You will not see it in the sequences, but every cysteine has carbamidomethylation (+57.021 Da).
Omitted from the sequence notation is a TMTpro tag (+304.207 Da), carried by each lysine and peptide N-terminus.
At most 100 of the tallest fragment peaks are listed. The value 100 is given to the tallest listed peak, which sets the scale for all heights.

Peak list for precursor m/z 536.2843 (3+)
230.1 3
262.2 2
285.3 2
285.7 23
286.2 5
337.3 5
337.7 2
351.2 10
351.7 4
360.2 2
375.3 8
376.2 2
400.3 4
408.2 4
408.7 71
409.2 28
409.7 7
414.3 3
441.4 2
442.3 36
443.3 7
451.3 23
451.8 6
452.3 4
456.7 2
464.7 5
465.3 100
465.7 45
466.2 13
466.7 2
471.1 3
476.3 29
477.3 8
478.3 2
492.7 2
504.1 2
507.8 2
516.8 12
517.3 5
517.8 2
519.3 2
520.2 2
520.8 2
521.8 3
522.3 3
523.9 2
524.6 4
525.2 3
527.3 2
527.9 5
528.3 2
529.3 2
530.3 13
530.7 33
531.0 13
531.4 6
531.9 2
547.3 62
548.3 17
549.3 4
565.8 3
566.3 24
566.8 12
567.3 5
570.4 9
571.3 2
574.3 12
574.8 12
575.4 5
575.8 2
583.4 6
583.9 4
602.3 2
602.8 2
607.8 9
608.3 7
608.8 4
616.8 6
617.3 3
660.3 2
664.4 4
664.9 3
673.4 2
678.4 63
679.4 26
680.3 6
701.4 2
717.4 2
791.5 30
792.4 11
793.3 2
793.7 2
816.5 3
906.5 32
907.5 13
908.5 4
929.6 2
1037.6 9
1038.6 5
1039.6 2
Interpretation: HQMDLMATLSR [0.99]
Mods: only the fixed ones; Theoretical neutral mass: 1605.8292 Da; Explained intensity: 64%; Bond coverage: 9 of 10; Neutral mass: 1605.831 Da
Fragment assignments: 262.2 y2, 375.3 y3, 476.3 y4, 547.3 y5, 678.4 y6, 791.5 y7, 906.5 y8, 1037.6 y9, 519.3 y9 2+, 583.4 y10 2+, 442.3 b1, 570.4 b2, 285.7 b2 2+, 351.2 b3 2+, 816.5 b4, 408.7 b4 2+, 929.6 b5, 465.3 b5 2+, 531.0 b6 2+, 566.3 b7 2+, 616.8 b8 2+, 574.3 y10-H2O 2+, 607.8 b8-H2O 2+, 414.3 a1, 376.2 y3 isotope, 443.3 b1 isotope, 477.3 y4 isotope, 548.3 y5 isotope, 571.3 b2 isotope, 679.4 y6 isotope, 792.4 y7 isotope, 907.5 y8 isotope, 1038.6 y9 isotope

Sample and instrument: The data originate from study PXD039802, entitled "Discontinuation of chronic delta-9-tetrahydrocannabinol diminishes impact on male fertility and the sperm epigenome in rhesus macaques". The sample was prepared from Macaca mulatta. The sample: run type: fraction series; material: seminal fluid; mixed conditions: pre-THC, moderate THC, heavy THC and post-discontinuation samples plus pooled reference. Proteins were subjected to digestion with trypsin. Spectra from Orbitrap Fusion. Fragment masses are of low resolution, good to about 0.5 m/z.